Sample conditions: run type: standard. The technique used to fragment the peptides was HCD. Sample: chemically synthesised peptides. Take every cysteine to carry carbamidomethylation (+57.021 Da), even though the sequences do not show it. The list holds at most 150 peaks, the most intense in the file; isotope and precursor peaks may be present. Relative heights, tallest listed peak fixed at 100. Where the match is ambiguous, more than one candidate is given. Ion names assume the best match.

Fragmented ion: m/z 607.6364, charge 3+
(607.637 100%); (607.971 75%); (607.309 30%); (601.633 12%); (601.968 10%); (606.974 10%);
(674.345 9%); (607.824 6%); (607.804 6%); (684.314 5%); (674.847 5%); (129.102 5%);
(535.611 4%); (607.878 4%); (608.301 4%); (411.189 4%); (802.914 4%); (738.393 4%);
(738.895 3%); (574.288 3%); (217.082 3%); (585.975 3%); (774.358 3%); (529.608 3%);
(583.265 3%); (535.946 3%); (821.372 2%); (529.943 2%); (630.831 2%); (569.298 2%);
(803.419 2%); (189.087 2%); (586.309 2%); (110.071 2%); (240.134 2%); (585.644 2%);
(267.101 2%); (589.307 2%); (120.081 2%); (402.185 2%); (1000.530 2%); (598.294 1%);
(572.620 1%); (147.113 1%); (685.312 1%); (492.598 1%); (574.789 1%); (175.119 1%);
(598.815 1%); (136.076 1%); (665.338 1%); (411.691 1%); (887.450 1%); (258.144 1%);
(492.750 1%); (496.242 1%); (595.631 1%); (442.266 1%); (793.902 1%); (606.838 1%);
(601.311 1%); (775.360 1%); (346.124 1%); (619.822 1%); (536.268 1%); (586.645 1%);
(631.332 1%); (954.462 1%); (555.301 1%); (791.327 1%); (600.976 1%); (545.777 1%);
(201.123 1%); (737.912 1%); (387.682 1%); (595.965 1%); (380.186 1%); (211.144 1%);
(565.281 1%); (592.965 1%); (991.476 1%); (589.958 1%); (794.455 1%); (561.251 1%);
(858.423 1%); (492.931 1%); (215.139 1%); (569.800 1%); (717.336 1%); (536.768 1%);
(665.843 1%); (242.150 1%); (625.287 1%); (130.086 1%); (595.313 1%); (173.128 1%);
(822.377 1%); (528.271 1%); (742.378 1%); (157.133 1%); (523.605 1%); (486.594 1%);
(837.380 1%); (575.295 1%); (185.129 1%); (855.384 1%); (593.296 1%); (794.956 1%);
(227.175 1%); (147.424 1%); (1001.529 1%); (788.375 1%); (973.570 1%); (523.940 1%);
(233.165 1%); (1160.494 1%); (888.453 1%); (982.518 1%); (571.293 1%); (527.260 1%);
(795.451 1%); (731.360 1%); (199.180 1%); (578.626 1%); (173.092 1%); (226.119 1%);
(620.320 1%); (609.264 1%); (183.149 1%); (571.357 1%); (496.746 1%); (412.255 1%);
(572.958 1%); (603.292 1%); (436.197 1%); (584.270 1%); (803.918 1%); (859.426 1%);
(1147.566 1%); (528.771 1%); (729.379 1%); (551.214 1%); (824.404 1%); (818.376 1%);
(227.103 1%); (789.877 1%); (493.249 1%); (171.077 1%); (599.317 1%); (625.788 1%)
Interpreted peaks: 175.119 y1+ +R, 436.197 y3+ +CT, 583.265 y4+ +F, 684.314 y5+ +T, 821.372 y6+ +H, 411.189 y6++, 991.476 y8+ +GL, 496.242 y8++, 545.777 y9++ +V, 1147.566 y10+ +G, 574.288 y10++, 630.831 y11++ +L, 738.393 y13++ +KS, 492.598 y13+++, 802.914 y14++ +E, 535.611 y14+++, 578.626 y15+++ +E, 217.082 b2+ +SE, 346.124 b3+ +E, 561.251 b5+ +KS, 731.360 b7+ +LG, 887.450 b9+ +VG, 1000.530 b10+ +L, 569.298 b11++ +H, 619.822 b12++ +T, 402.185 y6-H2O++, 565.281 y10-H2O++, 665.338 y12-H2O++, 793.902 y14-H2O++, 858.423 y15-H2O++, 982.518 b10-H2O+, 189.087 a2+, 601.633 prec-H2O+++, 607.637 prec+++, 173.128 internal-SL-CO, 201.123 internal-SL, 240.134 internal-EK-H2O, 258.144 internal-EK, 110.071 imm(H), 120.081 imm(F), 411.691 y6++ iso1, 492.931 y13+++ iso1, 496.746 y8++ iso1, 535.946 y14+++ iso1, 569.800 b11++ iso1, 574.789 y10++ iso1, 575.295 y10++ iso2, 584.270 y4+ iso1, 601.968 prec-H2O+++ iso1, 620.320 b12++ iso1, 631.332 y11++ iso1, 665.843 y12-H2O++ iso1, 685.312 y5+ iso1, 738.895 y13++ iso1, 803.419 y14++ iso1, 803.918 y14++ iso2, 822.377 y6+ iso1, 888.453 b9+ iso1, 1001.529 b10+ iso1
Match: SEEKSLGVGLHTFCTR (99%)
Explained intensity: 48%
Neutral mass: 1819.887 Da
Residues whose order the peaks leave open: K4-S5, C14-T15